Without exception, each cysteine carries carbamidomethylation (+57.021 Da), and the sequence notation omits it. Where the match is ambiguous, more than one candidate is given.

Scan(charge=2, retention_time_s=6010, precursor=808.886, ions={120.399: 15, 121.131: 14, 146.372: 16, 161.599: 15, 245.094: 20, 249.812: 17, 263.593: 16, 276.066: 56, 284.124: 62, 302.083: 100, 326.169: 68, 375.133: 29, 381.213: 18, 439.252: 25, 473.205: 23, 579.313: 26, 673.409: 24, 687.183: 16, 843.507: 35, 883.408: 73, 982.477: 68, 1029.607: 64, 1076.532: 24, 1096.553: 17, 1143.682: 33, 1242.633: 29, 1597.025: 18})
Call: DCVFLVDTYDTLR 90%
PTMs: only the fixed ones
Molecular formula: C71H109N17O24S
Calculated mass: 1615.7552 Da
Intensity explained: 28%
Bonds covered: 4 of 12
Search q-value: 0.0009
Precursor neutral mass: 1615.757 Da
Residues the ladder does not order: D1-C2, F4-L5, D7-R13
What each peak is: 276.066 b(2); 375.133 b(3); 883.408 y(7); 982.477 y(8); 1242.633 y(10)

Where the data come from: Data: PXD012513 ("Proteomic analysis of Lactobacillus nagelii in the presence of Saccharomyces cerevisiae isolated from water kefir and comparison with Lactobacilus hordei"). Proteolysis was carried out with trypsin. These are HCD spectra acquired on Q Exactive HF.